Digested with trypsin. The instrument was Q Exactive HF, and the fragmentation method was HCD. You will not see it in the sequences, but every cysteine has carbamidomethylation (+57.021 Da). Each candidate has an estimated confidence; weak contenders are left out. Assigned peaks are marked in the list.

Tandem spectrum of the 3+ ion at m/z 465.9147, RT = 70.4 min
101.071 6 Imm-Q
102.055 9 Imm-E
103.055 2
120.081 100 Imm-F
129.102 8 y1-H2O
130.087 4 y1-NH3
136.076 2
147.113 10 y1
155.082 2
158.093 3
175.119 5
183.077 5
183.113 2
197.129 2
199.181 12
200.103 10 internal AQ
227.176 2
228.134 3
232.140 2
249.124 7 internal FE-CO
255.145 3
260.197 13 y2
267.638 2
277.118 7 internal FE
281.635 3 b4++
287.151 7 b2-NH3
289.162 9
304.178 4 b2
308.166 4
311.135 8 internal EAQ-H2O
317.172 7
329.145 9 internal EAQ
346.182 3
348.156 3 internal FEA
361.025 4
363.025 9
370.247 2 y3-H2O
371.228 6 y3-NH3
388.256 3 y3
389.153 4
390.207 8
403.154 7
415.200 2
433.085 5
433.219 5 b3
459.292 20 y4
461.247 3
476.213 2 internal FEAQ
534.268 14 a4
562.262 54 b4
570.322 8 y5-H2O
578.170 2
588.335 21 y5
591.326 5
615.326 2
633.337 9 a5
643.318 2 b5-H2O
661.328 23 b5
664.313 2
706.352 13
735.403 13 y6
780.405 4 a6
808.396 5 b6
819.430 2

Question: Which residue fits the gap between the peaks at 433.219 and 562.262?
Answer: Observed 129.043, residue mass 129.043, matched to glutamate (E).

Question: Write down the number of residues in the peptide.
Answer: It has 11 residues.

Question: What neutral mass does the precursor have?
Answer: Take the m/z, subtract 1.00728, multiply what remains by 3, and you get 1394.722 Da.

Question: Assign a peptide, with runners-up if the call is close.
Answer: FREEVFEAQLK
Est. probability: 0.99

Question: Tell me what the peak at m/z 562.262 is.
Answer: The ion observed at m/z 562.262 is b4. It represents the first 4 residues (FREE), charge 1+.